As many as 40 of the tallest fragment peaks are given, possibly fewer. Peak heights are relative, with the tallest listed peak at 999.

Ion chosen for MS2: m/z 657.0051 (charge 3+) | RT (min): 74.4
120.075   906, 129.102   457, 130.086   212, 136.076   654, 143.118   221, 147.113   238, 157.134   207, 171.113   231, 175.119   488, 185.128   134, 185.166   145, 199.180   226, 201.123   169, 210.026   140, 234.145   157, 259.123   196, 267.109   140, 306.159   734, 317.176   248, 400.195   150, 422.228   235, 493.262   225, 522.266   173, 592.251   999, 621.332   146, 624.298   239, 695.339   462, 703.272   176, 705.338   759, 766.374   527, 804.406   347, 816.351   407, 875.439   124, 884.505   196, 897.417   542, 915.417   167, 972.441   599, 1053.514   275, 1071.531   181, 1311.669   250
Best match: IGFVSTFSGPTAVIGNDMR (probable, 90%)
Chemical formula: C87H137N23O27S | Measured neutral mass: 1967.993 Da | Order not fixed by the main ion series: I1-G2, F3-T11, G15-D17
Peaks accounted for:
* 143.118 = a2
* 171.113 = b2
* 175.119 = y1
* 306.159 = y2
* 592.251 = y5
* 705.338 = y6
* 804.406 = y7
* 875.439 = y8

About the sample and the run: Protein digestion was performed with trypsin. Instrument: Q Exactive.